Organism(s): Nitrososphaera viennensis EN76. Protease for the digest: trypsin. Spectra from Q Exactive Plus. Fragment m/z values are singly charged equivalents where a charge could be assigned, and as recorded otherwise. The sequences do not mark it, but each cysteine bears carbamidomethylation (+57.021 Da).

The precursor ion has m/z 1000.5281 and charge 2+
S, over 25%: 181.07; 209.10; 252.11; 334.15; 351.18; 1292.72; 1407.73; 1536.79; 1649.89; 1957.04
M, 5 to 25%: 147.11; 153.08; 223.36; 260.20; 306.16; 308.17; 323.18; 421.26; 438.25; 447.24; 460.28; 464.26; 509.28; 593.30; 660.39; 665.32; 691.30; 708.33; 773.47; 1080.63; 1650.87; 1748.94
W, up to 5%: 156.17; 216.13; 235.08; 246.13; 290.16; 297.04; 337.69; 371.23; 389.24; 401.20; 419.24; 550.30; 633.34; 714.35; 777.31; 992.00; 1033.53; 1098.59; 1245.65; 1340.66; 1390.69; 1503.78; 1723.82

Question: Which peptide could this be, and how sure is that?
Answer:
#1 (+43.01)-HAVIEDPDGHLISIAEIK: 85%
#2 something else: 15%

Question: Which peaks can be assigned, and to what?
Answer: y1 (147.11), a1 (153.08), b1 (181.07), b2 (252.11), y2 (260.20), GHL internal (308.17), a3 (323.18), b3 (351.18), y3-H2O (371.23), y3 (389.24), SIAE internal (401.20), GHLI internal (421.26), y4 (460.28), b4 (464.26), b5 (593.30), PDGHLI internal (633.34), y6 (660.39), b6 (708.33), b13++ (714.35), y7 (773.47), y10 (1080.63), y12 (1292.72), b12 (1340.66), y13 (1407.73), y14 (1536.79), y16 (1748.94)